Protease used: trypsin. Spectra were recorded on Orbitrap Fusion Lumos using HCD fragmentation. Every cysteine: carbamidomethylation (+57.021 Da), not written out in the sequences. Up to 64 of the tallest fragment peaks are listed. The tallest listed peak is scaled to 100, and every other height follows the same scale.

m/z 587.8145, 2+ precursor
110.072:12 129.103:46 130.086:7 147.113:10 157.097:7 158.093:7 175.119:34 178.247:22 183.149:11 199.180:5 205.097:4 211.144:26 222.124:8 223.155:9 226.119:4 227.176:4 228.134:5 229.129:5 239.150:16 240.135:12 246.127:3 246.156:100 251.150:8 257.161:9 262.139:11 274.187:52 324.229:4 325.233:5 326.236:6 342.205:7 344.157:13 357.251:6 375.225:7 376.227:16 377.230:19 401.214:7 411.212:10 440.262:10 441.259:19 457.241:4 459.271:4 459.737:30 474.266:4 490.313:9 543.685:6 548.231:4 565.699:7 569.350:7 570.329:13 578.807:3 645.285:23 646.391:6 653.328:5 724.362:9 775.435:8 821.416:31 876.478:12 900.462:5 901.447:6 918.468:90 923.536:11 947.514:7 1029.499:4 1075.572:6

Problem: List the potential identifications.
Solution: KQPPATYDVR - 99%

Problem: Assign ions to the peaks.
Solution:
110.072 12 n/a
129.103 46 n/a
130.086 7 n/a
147.113 10 n/a
157.097 7 n/a
158.093 7 y(1)-NH3
175.119 34 y(1)
178.247 22 n/a
183.149 11 n/a
199.180 5 n/a
205.097 4 n/a
211.144 26 n/a
222.124 8 n/a
223.155 9 n/a
226.119 4 n/a
227.176 4 n/a
228.134 5 n/a
229.129 5 n/a
239.150 16 b(2)-H2O
240.135 12 b(2)-NH3
246.127 3 n/a
246.156 100 n/a
251.150 8 n/a
257.161 9 b(2)
262.139 11 n/a
274.187 52 y(2)
324.229 4 n/a
325.233 5 n/a
326.236 6 n/a
342.205 7 n/a
344.157 13 n/a
357.251 6 n/a
375.225 7 n/a
376.227 16 n/a
377.230 19 n/a
401.214 7 n/a
411.212 10 y(7)++
440.262 10 n/a
441.259 19 n/a
457.241 4 n/a
459.271 4 n/a
459.737 30 y(8)++
474.266 4 n/a
490.313 9 n/a
543.685 6 n/a
548.231 4 n/a
565.699 7 n/a
569.350 7 n/a
570.329 13 n/a
578.807 3 parent-H2O++
645.285 23 internal PPATYD
646.391 6 n/a
653.328 5 y(5)
724.362 9 y(6)
775.435 8 n/a
821.416 31 y(7)
876.478 12 n/a
900.462 5 y(8)-H2O
901.447 6 b(8)
918.468 90 y(8)
923.536 11 n/a
947.514 7 n/a
1029.499 4 y(9)-NH3
1075.572 6 n/a

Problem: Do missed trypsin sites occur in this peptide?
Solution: Yes: after K1 (1 in all).

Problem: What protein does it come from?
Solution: Uncharacterized protein (Moth_0695, Q2RKM5), residues 121 to 130 (other genes whose proteins hold it: 1).

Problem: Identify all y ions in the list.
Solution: y1, y2, y5, y6, y7 and y8.

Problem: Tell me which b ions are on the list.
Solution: b2 and b8.